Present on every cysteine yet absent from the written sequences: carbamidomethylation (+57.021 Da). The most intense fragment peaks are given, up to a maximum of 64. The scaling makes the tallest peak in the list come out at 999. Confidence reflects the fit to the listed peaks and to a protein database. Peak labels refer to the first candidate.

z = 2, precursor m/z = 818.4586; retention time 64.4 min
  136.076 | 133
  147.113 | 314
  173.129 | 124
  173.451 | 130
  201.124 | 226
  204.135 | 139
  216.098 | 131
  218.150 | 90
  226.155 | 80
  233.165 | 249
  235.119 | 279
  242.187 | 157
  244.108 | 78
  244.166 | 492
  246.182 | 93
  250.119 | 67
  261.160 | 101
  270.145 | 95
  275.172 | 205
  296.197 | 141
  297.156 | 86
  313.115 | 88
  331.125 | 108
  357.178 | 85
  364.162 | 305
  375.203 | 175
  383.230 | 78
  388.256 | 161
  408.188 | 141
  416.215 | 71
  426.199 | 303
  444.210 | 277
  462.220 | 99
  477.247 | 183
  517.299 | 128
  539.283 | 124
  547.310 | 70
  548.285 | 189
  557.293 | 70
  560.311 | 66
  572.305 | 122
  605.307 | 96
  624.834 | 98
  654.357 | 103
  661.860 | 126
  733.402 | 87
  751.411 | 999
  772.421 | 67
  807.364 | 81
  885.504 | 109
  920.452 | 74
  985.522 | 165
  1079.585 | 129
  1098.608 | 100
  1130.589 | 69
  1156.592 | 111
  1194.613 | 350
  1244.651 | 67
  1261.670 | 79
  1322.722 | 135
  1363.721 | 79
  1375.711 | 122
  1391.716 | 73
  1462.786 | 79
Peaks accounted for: y1+ +K at 147.113; y2+ +G at 204.135; y3+ +A at 275.172; y4+ +I at 388.256; y5+ +E at 517.299; y6+ +H at 654.357; y7+ +P at 751.411; y10+ +NTI at 1079.585; y11+ +N(deam) at 1194.613; y12++ +K at 661.860; b2+ +IS at 201.124; b7+ at 772.421; b8+ +I at 885.504; b10++ +PH at 560.311; b11++ +E at 624.834; y7-H2O+ at 733.402; b3-H2O+ at 296.197; a2+ at 173.129; int(N(deam)NT-H2O) at 313.115; int(N(deam)NT) at 331.125; int(PHE) at 364.162; int(N(deam)NTI) at 444.210; int(IPHE) at 477.247; int(PHEIA) at 548.285; int(PHEIAG) at 605.307
Shortlist: {"ISLKN(deam)NTIPHEIAGK": 0.98}
Molecular formula: C72H122N20O23
Monoisotopic mass: 1634.8992 Da
Mass error: +2.1 ppm
Bonds covered: 12 of 14
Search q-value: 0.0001
Protein match: Small ribosomal subunit protein uS5 (rpsE, Q8RIH3)
Protein positions: 72-86
Residues the ladder does not order: I1-S2, N6-T7

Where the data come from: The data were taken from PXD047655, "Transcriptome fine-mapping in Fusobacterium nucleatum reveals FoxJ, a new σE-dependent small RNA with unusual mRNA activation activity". The origin of the sample is Fusobacterium nucleatum subsp. nucleatum ATCC 23726. Recorded for this sample: strain: ATCC 23726; material: cells; genome: NZ_CP028109.1. Enzyme: trypsin. The peptide ions were fragmented by HCD; the mass spectrometer was Orbitrap Fusion.